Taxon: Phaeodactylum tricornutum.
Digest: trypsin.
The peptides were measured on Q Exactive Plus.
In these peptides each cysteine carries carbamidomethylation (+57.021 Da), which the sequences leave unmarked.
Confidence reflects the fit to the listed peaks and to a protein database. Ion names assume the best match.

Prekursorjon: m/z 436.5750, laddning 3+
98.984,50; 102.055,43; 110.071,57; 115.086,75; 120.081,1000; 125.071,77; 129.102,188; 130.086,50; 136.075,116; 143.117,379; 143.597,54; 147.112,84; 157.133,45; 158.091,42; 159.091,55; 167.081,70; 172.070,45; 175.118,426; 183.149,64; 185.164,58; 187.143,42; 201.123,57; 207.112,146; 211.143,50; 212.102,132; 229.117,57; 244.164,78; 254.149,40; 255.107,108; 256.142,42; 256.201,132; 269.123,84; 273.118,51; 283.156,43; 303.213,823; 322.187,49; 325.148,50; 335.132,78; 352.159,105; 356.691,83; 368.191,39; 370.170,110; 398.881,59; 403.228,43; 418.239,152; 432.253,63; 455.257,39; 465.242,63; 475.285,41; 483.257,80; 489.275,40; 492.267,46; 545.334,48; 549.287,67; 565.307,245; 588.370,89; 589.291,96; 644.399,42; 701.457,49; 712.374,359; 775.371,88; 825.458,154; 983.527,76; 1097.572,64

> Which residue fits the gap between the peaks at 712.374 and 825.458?
The residue matching the gap of 113.084 is leucine or isoleucine (L/I), residue mass 113.084.

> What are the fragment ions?
y1 = 175.118; y2 = 303.213; y3 = 418.239; y4 = 565.307; y4++ = 283.156; y5 = 712.374; y5++ = 356.691; y6 = 825.458; y8 = 983.527; y8++ = 492.267; y9 = 1097.572; y9++ = 549.287; y10+++ = 398.881; b2 = 211.143; b5 = 483.257; y1-NH3 = 158.091; y2-NH3++ = 143.597; b5-H2O = 465.242; a2 = 183.149; a5 = 455.257; int NG = 172.070; int PN = 212.102; int NGT-H2O = 255.107; int PNG = 269.123; int NGT = 273.118; int PNGT = 370.170; Imm-F = 120.081

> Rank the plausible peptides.
LPNGTIFFDKR
Posterior probability: 0.99